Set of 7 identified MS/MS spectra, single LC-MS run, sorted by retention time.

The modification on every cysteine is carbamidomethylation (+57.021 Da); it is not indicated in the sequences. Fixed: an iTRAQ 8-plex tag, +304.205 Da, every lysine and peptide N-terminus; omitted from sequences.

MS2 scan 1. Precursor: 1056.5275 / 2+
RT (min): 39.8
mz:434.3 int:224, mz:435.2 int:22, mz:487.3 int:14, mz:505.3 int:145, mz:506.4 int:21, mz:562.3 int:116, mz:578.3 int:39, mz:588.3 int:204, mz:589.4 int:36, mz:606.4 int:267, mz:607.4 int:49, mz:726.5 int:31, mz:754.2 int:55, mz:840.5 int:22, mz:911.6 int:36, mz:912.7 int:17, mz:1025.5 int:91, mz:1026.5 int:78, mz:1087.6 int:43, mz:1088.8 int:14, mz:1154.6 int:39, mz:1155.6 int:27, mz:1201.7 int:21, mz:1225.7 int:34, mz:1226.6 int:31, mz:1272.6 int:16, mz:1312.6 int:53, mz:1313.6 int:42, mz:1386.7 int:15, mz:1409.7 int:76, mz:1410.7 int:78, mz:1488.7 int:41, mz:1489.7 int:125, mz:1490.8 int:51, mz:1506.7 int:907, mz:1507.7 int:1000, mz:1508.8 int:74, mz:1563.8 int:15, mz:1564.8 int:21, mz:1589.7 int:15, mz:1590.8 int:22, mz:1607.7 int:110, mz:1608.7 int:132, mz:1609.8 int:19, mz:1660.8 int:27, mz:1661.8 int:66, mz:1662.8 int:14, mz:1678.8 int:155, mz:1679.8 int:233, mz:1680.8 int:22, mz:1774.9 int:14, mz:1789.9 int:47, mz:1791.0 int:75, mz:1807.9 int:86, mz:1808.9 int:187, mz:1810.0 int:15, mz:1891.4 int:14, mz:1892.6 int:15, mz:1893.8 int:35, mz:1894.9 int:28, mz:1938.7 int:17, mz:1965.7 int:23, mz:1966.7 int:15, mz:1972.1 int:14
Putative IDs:
* EATPPSAENANSSTLYR 0.99
PTMs: only the fixed ones
Calculated mass: 2111.0438 Da
Error: -1.6 ppm
Ion assignments:
mz,ion
726.5,y6
840.5,y7 +N
1025.5,y9 +NA
1154.6,y10 +E
1225.7,y11 +A
1312.6,y12 +S
1409.7,y13 +P
1506.7,y14 +P
1607.7,y15 +T
1678.8,y16 +A
434.3,b1 +E
505.3,b2 +A
606.4,b3 +T
1087.6,b8
1201.7,b9 +N
1272.6,b10 +A
1386.7,b11 +N
1774.9,b15
1488.7,y14-18
1489.7,y14-17
1589.7,y15-18
1590.8,y15-17
1660.8,y16-18
487.3,b2-18
588.3,b3-18
578.3,a3
435.2,b1 13C
506.4,b2 13C
589.4,b3-18 13C
607.4,b3 13C
1155.6,y10 13C
1226.6,y11 13C
1313.6,y12 13C
1410.7,y13 13C
1490.8,y14-17 13C
1507.7,y14 13C
1608.7,y15 13C

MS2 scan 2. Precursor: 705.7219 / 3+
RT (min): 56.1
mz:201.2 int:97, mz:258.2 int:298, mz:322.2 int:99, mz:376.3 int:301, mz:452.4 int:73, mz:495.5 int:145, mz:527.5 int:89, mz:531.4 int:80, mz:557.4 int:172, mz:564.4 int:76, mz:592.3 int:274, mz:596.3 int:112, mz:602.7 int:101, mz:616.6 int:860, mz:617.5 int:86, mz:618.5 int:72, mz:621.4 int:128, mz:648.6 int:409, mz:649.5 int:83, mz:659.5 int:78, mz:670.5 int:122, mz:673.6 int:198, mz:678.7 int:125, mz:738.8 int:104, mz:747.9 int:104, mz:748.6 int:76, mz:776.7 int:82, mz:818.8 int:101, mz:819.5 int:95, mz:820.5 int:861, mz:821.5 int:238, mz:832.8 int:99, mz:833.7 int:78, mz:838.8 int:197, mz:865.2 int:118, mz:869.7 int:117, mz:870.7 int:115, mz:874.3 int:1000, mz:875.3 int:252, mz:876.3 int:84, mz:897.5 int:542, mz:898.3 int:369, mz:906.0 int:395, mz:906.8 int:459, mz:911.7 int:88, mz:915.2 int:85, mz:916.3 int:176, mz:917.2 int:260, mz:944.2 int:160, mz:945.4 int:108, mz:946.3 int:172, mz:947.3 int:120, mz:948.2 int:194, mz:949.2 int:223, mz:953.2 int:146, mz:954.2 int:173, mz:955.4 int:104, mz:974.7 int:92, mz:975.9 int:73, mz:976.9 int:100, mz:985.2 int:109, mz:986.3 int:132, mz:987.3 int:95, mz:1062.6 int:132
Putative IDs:
* ASELDLEKGLEM[Oxidation]R 0.99
PTMs: oxidation on M12
Calculated mass: 2114.1503 Da
Error: -3.0 ppm
Ion assignments:
mz,ion
322.2,y2 +M[Oxidation]R
621.4,y5 +GLE
527.5,y6(2+) +K
648.6,y8(2+) +LE
376.3,b1 +A
592.3,b3 +SE
820.5,b5 +LD
1062.6,b7 +LE
747.9,b8(2+) +K
776.7,b9(2+) +G
897.5,b11(2+) +LE
821.5,b5 13C

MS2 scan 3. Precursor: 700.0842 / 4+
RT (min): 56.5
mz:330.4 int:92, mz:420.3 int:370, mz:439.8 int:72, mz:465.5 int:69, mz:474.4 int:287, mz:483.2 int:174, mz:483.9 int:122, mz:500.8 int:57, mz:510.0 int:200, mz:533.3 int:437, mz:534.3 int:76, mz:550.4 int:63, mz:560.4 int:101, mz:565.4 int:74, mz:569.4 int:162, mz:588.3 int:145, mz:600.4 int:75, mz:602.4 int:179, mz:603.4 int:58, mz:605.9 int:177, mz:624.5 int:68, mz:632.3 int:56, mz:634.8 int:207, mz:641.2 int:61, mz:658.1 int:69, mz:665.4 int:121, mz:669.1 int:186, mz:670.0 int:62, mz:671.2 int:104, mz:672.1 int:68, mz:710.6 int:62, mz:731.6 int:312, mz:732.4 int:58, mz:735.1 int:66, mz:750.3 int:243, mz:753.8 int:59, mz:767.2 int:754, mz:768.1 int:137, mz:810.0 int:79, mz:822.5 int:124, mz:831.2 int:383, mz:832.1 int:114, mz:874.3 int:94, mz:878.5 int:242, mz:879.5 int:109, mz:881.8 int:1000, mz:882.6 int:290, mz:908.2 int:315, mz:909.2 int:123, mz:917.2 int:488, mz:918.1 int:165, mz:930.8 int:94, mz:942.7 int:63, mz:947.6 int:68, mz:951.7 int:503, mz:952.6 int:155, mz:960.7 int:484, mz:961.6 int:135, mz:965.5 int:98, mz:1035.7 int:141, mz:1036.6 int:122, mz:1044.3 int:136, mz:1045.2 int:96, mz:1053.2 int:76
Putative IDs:
* DLCGQSATQAM[Oxidation]DQYTFELSRR 0.99
PTMs: oxidation on M11
Calculated mass: 2796.3114 Da
Error: -1.3 ppm
Ion assignments:
mz,ion
908.2,y7
600.4,y9(2+) +QY
658.1,y10(2+) +D
731.6,y11(2+) +M[Oxidation]
767.2,y12(2+) +A
831.2,y13(2+) +Q
881.8,y14(2+) +T
588.3,y14(3+)
917.2,y15(2+) +A
960.7,y16(2+) +S
1053.2,y18(2+) +GQ
420.3,b1 +D
533.3,b2 +L
750.3,b4 +CG
878.5,b5 +Q
965.5,b6 +S
669.1,b10(2+)
947.6,b6-18
665.4,a3
534.3,b2 13C
879.5,b5 13C
909.2,y7 13C

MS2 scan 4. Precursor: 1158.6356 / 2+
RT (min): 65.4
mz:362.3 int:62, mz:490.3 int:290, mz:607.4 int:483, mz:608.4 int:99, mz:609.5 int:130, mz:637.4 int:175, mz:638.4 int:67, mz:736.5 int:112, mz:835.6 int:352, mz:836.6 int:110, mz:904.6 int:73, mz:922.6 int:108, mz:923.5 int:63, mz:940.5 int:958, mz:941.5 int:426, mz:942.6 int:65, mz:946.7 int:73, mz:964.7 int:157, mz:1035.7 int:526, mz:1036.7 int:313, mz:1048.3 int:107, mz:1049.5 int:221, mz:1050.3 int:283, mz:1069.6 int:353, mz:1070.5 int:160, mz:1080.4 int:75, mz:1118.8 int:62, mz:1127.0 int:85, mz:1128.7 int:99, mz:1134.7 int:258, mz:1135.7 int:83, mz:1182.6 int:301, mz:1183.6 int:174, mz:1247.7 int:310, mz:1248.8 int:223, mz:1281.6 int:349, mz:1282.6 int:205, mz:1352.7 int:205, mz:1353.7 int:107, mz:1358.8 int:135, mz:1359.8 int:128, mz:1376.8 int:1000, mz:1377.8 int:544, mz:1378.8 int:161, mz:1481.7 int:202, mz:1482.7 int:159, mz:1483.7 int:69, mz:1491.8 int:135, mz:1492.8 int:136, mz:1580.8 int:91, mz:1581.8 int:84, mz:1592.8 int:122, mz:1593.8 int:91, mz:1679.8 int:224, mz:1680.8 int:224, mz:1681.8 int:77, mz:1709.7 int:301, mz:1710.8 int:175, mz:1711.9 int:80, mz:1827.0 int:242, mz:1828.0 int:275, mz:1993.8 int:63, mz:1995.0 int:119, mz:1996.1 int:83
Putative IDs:
* GQFSTDELVAEVEKR 0.99
PTMs: only the fixed ones
Calculated mass: 2315.2582 Da
Error: -0.7 ppm
Ion assignments:
mz,ion
607.4,y2 +KR
736.5,y3 +E
835.6,y4 +V
964.7,y5 +E
1035.7,y6 +A
1134.7,y7 +V
1247.7,y8 +L
1376.8,y9 +E
1491.8,y10 +D
1592.8,y11 +T
1679.8,y12 +S
1827.0,y13 +F
362.3,b1 +G
490.3,b2 +Q
637.4,b3 +F
940.5,b6 +STD
1069.6,b7 +E
1182.6,b8 +L
1281.6,b9 +V
1352.7,b10 +A
1481.7,b11 +E
1580.8,b12 +V
1709.7,b13 +E
946.7,y5-18
1358.8,y9-18
922.6,b6-18
609.5,a3
608.4,y2 13C
638.4,b3 13C
836.6,y4 13C
941.5,b6 13C
1036.7,y6 13C
1070.5,b7 13C
1135.7,y7 13C
1183.6,b8 13C
1248.8,y8 13C
1282.6,b9 13C
1353.7,b10 13C
1377.8,y9 13C
1482.7,b11 13C
1492.8,y10 13C
1581.8,b12 13C
1593.8,y11 13C
1680.8,y12 13C
1710.8,b13 13C
1828.0,y13 13C

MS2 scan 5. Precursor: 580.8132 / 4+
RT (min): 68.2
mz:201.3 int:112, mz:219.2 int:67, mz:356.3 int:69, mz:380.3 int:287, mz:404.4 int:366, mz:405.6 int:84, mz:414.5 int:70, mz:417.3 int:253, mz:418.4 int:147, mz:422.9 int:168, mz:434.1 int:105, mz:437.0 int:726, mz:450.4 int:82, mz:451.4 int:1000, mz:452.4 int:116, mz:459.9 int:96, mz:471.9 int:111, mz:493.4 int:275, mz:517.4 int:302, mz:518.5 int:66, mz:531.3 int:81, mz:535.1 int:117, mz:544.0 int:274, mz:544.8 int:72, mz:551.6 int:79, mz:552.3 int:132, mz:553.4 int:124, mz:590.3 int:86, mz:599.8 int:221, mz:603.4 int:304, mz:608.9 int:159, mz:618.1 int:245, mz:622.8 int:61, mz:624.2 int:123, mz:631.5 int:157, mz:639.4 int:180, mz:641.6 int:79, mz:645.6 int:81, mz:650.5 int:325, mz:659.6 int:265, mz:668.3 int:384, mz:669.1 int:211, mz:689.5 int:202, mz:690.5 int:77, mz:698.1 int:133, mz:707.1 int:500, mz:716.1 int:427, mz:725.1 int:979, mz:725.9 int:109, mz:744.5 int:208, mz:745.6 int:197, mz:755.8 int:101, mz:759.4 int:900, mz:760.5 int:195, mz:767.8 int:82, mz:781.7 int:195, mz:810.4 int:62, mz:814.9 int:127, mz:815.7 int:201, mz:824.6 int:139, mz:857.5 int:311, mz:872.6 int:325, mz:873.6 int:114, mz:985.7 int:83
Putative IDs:
* VINQILTEM[Oxidation]DGM[Oxidation]STK 0.99
PTMs: oxidation on M9 and oxidation on M12
Calculated mass: 2319.2275 Da
Error: -1.7 ppm
Ion assignments:
mz,ion
451.4,y1 +K
552.3,y2 +T
639.4,y3 +S
618.1,y8(2+)
668.3,y9(2+) +T
725.1,y10(2+) +L
781.7,y11(2+) +I
404.4,b1 +V
517.4,b2 +I
631.5,b3 +N
759.4,b4 +Q
872.6,b5 +I
437.0,b5(2+)
985.7,b6 +L
544.0,b7(2+) +T
535.1,b7-18(2+)
603.4,a3
405.6,b1 13C
452.4,y1 13C
518.5,b2 13C
760.5,b4 13C
873.6,b5 13C

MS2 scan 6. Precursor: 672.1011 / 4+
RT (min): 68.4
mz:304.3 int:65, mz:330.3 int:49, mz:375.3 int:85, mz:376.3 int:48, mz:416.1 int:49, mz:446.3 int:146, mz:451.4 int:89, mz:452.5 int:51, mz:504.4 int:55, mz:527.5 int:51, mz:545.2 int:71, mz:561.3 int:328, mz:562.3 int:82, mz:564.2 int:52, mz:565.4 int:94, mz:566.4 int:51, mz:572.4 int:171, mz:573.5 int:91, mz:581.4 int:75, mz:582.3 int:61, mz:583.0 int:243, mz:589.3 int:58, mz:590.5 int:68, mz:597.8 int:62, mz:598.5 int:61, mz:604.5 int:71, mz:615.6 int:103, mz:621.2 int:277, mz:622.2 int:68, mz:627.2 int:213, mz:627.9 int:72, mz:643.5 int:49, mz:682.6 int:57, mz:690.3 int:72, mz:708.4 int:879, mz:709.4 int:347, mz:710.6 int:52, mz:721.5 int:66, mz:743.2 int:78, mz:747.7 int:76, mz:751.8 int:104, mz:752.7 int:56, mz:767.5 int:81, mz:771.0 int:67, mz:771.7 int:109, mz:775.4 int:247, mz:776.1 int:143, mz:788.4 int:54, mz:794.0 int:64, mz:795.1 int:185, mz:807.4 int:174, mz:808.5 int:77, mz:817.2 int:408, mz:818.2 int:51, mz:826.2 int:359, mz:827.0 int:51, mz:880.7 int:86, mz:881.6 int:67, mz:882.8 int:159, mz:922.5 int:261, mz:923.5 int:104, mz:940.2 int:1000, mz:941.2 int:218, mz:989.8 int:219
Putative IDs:
* QAPQTVHLPSGETLDVFDAAER 0.99
PTMs: only the fixed ones
Calculated mass: 2684.3713 Da
Error: +1.5 ppm
Ion assignments:
mz,ion
304.3,y2 +ER
375.3,y3 +A
446.3,y4 +A
561.3,y5 +D
708.4,y6 +F
807.4,y7 +V
922.5,y8 +D
751.8,y21(3+)
504.4,b2 +QA
775.4,b12(2+)
826.2,b13(2+) +T
882.8,b14(2+) +L
940.2,b15(2+) +D
989.8,b16(2+) +V
817.2,b13-18(2+)
562.3,y5 13C
709.4,y6 13C
808.5,y7 13C
923.5,y8 13C

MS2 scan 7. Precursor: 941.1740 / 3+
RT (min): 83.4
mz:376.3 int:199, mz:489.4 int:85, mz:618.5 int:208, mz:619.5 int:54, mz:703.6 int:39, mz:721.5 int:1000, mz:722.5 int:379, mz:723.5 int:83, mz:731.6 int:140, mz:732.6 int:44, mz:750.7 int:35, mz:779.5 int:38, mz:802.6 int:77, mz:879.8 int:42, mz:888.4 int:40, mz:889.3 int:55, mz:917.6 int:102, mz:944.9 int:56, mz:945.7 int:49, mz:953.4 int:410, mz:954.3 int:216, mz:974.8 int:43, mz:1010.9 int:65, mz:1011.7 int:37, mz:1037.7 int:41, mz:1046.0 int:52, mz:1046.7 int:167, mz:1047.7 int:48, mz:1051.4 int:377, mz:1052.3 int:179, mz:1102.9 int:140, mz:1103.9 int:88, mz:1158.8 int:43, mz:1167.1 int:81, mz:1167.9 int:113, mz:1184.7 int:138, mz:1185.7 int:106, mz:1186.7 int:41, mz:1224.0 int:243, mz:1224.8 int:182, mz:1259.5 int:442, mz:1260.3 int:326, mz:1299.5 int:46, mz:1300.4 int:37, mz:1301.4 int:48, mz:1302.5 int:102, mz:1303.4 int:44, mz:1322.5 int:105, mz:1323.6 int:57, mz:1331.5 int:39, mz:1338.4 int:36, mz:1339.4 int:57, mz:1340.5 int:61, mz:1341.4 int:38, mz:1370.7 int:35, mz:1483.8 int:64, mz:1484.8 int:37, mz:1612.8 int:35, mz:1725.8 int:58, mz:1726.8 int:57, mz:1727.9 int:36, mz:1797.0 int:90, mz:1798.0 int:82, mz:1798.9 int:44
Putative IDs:
* ALEIADFSGNPLSRLPDGFTQLR 0.99
PTMs: only the fixed ones
Calculated mass: 2820.5077 Da
Error: -2.7 ppm
Ion assignments:
mz,ion
721.5,y6
750.7,y13(2+)
953.4,y17(2+)
1046.0,y19(2+) +AD
1102.9,y20(2+) +I
1167.1,y21(2+) +E
1224.0,y22(2+) +L
376.3,b1 +A
489.4,b2 +L
618.5,b3 +E
731.6,b4 +I
802.6,b5 +A
917.6,b6 +D
1051.4,b17(2+)
1184.7,y10-18
619.5,b3 13C
722.5,y6 13C
732.6,b4 13C

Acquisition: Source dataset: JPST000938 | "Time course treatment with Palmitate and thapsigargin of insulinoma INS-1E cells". Sample source (organism): Rattus rattus. Sample details: material: INS-1E insulinoma cells; strain: INS-1E. The protease used was trypsin. Setup: LTQ Orbitrap Velos, CID. Fragment tolerance: 0.5 m/z.